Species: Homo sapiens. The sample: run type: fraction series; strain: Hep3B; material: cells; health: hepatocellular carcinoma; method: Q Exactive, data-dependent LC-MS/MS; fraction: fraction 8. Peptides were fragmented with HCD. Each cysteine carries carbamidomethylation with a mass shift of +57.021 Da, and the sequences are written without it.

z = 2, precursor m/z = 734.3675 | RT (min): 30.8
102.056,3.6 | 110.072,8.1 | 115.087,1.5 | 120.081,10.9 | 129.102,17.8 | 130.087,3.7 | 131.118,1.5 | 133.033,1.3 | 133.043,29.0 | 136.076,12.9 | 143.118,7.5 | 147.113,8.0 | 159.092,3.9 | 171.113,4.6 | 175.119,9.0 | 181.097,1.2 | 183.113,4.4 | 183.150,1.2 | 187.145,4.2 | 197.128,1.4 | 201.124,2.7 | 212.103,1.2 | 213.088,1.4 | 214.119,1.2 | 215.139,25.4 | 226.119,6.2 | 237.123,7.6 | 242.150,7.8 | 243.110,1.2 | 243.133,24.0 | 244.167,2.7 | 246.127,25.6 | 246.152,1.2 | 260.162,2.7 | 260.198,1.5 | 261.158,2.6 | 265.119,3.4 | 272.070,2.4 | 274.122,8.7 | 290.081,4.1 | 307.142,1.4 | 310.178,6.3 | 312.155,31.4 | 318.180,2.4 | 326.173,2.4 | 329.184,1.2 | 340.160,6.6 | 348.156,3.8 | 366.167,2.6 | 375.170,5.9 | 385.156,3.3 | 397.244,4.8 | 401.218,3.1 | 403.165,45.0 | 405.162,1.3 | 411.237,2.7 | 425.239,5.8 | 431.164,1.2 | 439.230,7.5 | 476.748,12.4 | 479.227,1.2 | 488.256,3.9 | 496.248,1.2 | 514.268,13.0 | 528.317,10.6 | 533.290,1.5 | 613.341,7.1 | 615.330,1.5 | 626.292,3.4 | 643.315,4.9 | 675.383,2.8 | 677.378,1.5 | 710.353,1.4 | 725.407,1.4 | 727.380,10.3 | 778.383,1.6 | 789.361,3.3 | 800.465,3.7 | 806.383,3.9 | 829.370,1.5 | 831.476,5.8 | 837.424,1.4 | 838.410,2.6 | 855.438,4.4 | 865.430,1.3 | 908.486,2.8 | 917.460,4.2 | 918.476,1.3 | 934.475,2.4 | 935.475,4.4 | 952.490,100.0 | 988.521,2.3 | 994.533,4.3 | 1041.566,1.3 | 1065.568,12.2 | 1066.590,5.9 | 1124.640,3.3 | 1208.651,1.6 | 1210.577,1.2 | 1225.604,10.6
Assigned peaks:
y1 +K	147.113
y2 +Y	310.178
y4 +GF	514.268
y5 +V	613.341
y6 +N	727.380
y7 +Q	855.438
y8 +P	952.490
y8²⁺	476.748
y9 +L	1065.568
y9²⁺	533.290
y10 +C	1225.604
b2 +LE	243.133
b3 +C	403.165
y1-H2O	129.102
y1-NH3	130.087
y6-NH3	710.353
y7-NH3	838.410
b3-H2O	385.156
a2	215.139
a3	375.170
int NV	214.119
int PQ	226.119
int QN	243.110
int CL-CO	246.127
int EC-H2O	272.070
int CL	274.122
int EC	290.081
int PQN	340.160
int PQNV	439.230
int PQNVG	496.248
immonium E	102.056
immonium F	120.081
immonium C(cam)	133.043
immonium Y	136.076
Peptide call: LECLPQNVGFYK (99%)
Mods: only the fixed ones | Backbone bonds with an ion: 9 of 11 | Protein match: Glucosamine 6-phosphate N-acetyltransferase (GNPNAT1, Q96EK6) | Residues: 155-166 | Species: Homo sapiens | Neutral mass: 1466.720 Da